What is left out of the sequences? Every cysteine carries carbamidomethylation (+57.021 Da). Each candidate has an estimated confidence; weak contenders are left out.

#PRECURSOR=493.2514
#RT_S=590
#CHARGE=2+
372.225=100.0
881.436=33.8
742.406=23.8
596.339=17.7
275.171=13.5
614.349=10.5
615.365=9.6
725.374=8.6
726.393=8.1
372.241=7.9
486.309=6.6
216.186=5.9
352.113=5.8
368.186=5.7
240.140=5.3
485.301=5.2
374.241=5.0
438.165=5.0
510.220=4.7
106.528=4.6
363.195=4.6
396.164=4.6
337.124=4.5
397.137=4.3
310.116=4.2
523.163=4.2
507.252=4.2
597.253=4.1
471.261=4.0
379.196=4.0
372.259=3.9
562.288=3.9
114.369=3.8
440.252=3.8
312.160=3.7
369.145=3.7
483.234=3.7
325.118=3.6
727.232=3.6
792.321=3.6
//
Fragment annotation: y(3)+ +GAK = 275.171, y(4)+ +P = 372.225, y(5)+ +L = 485.301, y(6)+ +E = 614.349, y(7)+ +Q = 742.406, y(6)-H2O+ = 596.339, y(7)-NH3+ = 725.374, y(7)-NH3++ = 363.195, b(5)-NH3+ = 597.253
Leading candidate: NEQELPGAK
Probability: 0.99
Other possibilities: none found
Modified residues: none
Molecular formula: C41H68N12O16
Monoisotopic mass: 984.4876 Da
Share of listed intensity explained: 51%
Cleavages seen: 5 of 8
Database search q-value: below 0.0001
Protein match: Beta-2-microglobulin (LOC116042079, A0A8C9ZI66)
Location: 62-70
Order taken from the database: N1-E2, G7-K9

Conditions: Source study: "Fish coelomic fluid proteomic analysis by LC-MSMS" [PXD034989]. The proteins underwent trypsin digestion. Measured on timsTOF Pro.